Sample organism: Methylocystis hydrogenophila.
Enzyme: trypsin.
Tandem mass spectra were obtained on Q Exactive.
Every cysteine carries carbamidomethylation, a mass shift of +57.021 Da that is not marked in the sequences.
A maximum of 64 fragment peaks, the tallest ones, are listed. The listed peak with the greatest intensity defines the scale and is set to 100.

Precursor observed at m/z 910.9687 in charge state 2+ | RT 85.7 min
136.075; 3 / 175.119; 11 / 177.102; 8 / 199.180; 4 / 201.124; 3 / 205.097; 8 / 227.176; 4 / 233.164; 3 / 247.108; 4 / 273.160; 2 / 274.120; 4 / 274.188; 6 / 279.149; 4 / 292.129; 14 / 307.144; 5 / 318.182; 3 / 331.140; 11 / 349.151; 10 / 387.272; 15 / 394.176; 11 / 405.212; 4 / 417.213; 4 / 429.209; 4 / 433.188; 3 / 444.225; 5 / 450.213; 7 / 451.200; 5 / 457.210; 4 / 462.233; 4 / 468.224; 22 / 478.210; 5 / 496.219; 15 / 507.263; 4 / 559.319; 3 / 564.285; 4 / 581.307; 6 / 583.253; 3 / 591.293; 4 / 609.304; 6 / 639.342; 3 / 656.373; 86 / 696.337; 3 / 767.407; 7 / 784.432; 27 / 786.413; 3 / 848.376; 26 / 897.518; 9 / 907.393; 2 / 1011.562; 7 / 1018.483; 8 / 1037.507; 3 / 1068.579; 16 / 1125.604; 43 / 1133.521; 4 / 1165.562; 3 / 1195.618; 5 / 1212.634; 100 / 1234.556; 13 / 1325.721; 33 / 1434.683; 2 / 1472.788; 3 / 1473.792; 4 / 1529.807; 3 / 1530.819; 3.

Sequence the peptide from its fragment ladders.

A neutral mass of 1819.923 Da follows from the precursor at m/z 910.9687 with charge 2+.

y series | from C-terminus | start H2O + H+ (19.018):
y1 175.119: +156.101 = R
y2 274.188: +99.069 = V
y3 387.272: +113.084 = L/I
y5 559.319: +172.047 = tentatively D + G, order unknown
y6 656.373: +97.054 = P
y7 784.432: +128.059 = Q
y8 897.518: +113.086 = L/I
y9 1011.562: +114.044 = N
y10 1068.579: +57.017 = G
y11 1125.604: +57.025 = G
y12 1212.634: +87.030 = S
y13 1325.721: +113.087 = L/I
y14 1472.788: +147.067 = F
y15 1529.807: +57.019 = G
The whole peptide (MH+) lies 291.12 above the last y ion, matching tentatively Q + Y, order unknown

From the N-terminus, the b series, with one proton (1.007) as its origin:
b2 205.097: +204.090 = tentatively F + G, order unknown
b3 292.129: +87.032 = S
b4 349.151: +57.022 = G
b5 496.219: +147.068 = F
b6 609.304: +113.085 = L/I
b7 696.337: +87.033 = S
b(n) 1037.507: +341.170 = an unread stretch
b(n) 1165.562: +128.055 = Q

These singly charged ions give only part of the sequence: [204.090 Da]SGFLSGGNLQP[172.047 Da]LVR. L stands for leucine or isoleucine, which have the same mass.

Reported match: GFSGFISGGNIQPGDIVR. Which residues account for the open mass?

204.090: GF, 204.090 by calculation
172.047: GD, 172.048 by calculation
Its calculated mass is 1819.922 Da, and the precursor gives 1819.923.

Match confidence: 99%
Ion assignments:
| m/z | ion |
|---|---|
| 175.119 | y1 |
| 177.102 | a2 |
| 201.124 | int. IS |
| 205.097 | b2 |
| 274.120 | b3-H2O |
| 274.188 | y2 |
| 292.129 | b3 |
| 318.182 | int. GFI |
| 331.140 | b4-H2O |
| 349.151 | b4 |
| 387.272 | y3 |
| 405.212 | int. SGFI |
| 468.224 | a5 |
| 478.210 | b5-H2O |
| 496.219 | b5 |
| 559.319 | y5 |
| 581.307 | a6 |
| 591.293 | b6-H2O |
| 609.304 | b6 |
| 639.342 | y6-NH3 |
| 656.373 | y6 |
| 696.337 | b7 |
| 767.407 | y7-NH3 |
| 784.432 | y7 |
| 897.518 | y8 |
| 907.393 | b10-NH3 |
| 1011.562 | y9 |
| 1037.507 | b11 |
| 1068.579 | y10 |
| 1125.604 | y11 |
| 1165.562 | b12 |
| 1195.618 | y12-NH3 |
| 1212.634 | y12 |
| 1325.721 | y13 |
| 1472.788 | y14 |
| 1473.792 | y14 13C |
| 1529.807 | y15 |
| 1530.819 | y15 13C |